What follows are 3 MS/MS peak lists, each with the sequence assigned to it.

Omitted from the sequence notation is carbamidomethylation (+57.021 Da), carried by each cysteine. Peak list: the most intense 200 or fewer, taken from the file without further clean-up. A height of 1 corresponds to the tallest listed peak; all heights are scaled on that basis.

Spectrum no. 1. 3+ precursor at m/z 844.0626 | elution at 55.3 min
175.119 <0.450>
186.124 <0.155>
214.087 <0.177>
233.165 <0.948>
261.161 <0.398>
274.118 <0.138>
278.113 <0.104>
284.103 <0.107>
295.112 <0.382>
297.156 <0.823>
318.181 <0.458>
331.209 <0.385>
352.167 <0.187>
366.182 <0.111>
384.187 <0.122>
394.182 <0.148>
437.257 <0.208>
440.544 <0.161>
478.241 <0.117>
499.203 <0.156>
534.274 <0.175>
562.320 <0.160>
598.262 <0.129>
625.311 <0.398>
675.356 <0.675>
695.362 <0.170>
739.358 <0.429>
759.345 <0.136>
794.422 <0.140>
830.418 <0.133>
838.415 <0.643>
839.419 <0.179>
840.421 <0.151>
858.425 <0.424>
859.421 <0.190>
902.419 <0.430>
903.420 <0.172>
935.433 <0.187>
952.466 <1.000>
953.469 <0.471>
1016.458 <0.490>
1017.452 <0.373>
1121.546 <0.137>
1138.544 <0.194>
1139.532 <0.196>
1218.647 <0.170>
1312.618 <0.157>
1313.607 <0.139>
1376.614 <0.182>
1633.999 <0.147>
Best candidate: FLGFFM(ox)VPAQSSWNYNFM(ox)GVR (prob. 99%)
Mass error: +2.0 ppm
Bond coverage: 12 of 20
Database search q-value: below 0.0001
Assignments:
y1	175.119
y3	331.209
y4	478.241
y5	625.311
y6	739.358
y7	902.419
y8	1016.458
y11	1376.614
b2	261.161
b3	318.181
b6	759.345
b7	858.425
y6-64	675.356
y7-64	838.415
y8-64	952.466
y9-64	1138.544
b7-64	794.422
a2	233.165
internal SW	274.118
internal NY	278.113
internal FM(ox)	295.112
internal PAQ	297.156
internal GFF	352.167
internal PAQS	384.187
internal FM(ox)V	394.182
internal GFFM(ox)	499.203
y7-64 isotope	839.419
y7-64 2nd isotope	840.421
b7 isotope	859.421
y7 isotope	903.420
y8-64 isotope	953.469

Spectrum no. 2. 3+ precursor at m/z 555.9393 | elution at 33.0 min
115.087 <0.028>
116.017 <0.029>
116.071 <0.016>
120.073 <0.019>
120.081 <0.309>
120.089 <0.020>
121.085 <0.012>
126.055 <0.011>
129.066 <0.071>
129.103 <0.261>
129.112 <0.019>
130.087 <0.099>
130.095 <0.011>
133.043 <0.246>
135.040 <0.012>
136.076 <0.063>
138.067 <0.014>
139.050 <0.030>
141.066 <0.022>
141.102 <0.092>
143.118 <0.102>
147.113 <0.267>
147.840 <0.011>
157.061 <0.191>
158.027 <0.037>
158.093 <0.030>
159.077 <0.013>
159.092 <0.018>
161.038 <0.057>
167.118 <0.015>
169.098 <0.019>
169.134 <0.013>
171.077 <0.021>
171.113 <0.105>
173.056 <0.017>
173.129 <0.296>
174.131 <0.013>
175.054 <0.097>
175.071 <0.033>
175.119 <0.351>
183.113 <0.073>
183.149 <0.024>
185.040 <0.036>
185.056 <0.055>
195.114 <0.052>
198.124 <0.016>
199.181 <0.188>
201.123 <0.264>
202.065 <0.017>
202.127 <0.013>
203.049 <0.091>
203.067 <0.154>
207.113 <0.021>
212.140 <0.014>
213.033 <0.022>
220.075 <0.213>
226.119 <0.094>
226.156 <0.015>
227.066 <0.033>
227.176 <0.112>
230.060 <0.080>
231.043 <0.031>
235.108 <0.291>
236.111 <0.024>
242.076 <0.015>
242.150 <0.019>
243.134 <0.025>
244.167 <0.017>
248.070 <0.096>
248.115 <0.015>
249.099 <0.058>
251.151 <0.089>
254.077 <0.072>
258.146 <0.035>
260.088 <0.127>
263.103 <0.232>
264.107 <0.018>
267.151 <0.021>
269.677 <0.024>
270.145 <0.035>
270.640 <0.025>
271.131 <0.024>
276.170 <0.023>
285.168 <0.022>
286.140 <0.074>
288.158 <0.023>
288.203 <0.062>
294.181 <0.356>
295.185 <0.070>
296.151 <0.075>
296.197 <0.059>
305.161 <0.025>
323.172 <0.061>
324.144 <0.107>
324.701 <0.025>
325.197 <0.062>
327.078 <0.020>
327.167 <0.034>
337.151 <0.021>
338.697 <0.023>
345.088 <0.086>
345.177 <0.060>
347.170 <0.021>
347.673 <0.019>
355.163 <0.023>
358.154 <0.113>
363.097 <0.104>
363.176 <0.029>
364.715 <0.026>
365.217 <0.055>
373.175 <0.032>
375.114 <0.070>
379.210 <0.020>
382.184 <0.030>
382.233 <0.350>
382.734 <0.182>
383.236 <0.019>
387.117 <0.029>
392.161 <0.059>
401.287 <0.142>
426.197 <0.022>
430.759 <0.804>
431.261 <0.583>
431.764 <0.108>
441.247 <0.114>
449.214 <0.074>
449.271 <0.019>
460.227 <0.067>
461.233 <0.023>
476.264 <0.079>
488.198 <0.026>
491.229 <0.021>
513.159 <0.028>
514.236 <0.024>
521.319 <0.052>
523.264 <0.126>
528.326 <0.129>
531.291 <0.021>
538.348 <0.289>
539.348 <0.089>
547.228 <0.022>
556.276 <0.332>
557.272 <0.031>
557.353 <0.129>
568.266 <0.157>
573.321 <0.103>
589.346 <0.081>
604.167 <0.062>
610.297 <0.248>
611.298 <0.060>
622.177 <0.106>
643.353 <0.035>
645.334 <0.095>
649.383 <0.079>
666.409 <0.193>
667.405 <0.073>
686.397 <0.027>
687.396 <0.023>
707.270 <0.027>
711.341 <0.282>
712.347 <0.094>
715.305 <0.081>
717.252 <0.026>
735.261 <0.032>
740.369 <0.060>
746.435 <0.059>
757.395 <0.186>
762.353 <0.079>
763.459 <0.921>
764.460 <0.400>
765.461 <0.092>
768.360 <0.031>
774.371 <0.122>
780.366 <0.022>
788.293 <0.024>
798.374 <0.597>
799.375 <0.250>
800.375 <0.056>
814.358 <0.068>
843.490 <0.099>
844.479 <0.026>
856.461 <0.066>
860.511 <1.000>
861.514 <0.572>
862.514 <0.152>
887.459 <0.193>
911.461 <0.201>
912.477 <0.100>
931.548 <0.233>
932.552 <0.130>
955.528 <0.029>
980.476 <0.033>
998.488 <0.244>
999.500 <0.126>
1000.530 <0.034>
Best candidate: CSDSDGLAPPQHLIR (prob. 99%)
Mass error: +1.2 ppm
Bond coverage: 11 of 14
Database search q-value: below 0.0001
Assignments:
y1	175.119
y2	288.203
y3	401.287
y4	538.348
y4^2	269.677
y5	666.409
y6	763.459
y6^2	382.233
y7	860.511
y7^2	430.759
y8	931.548
b2	248.070
b3	363.097
b6	622.177
b7	735.261
y1-17	158.093
y4-17	521.319
y5-17	649.383
y6-17	746.435
y7-17	843.490
y12-18^2	643.353
b2-18	230.060
b3-18	345.088
b6-18	604.167
b7-18	717.252
b8-18	788.293
a1	133.043
a2	220.075
a7	707.270
internal SDG-18	242.076
internal GLA	242.150
internal SDG	260.088
internal DGL	286.140
internal PPQ	323.172
internal PQH	363.176
internal SDGL	373.175
internal DSDG	375.114
internal QHL	379.210
internal PQHL	476.264
internal PQHLI	589.346
internal PPQHLI	686.397
y6^2 isotope	382.734
y6^2 2nd isotope	383.236
y7^2 isotope	431.261
y7^2 2nd isotope	431.764
y4 isotope	539.348
internal PPQHLI isotope	687.396
y6 isotope	764.460
y6 2nd isotope	765.461
y7 isotope	861.514
y7 2nd isotope	862.514
y8 isotope	932.552

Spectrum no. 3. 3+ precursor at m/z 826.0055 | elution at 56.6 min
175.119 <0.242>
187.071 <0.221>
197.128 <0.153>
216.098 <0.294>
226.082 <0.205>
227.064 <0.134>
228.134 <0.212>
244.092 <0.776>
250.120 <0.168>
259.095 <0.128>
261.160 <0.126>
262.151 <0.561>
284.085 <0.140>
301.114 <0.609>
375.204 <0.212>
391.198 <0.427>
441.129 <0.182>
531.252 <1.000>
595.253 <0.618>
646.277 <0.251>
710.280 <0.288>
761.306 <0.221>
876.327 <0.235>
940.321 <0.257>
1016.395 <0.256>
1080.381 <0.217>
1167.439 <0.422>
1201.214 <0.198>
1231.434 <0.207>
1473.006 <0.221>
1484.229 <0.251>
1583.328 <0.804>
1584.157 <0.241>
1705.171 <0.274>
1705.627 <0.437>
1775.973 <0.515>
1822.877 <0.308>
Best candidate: NEGFFLNYLFSGM(ox)DDDGM(ox)ESR (prob. 90%)
Mass error: -1.9 ppm
Bond coverage: 9 of 20
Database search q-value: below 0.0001
Assignments:
y1	175.119
y2	262.151
y3	391.198
y6	710.280
y8	940.321
y11	1231.434
b2	244.092
b3	301.114
b5	595.253
y5-64	531.252
y6-64	646.277
y7-64	761.306
y15-17^2	876.327
b2-18	226.082
b2-17	227.064
b3-17	284.085
a2	216.098
internal EG	187.071
internal LN	228.134
internal FL	261.160
internal FLN	375.204

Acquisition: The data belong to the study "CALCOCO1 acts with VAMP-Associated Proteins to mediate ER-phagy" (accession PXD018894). The sample analysed here came from Homo sapiens. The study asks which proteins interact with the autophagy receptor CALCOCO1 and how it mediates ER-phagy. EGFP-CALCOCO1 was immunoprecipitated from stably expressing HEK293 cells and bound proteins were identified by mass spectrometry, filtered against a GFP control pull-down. Conditions of this sample: strain: Flp-In T-REx HEK293; material: cell lysate; genotype: stable expression of EGFP-CALCOCO1; treatment: bait: EGFP-CALCOCO1; extract: GFP immunoprecipitate. enzyme=trypsin. The mass spectrometer used was Q Exactive, with HCD as the fragmentation method.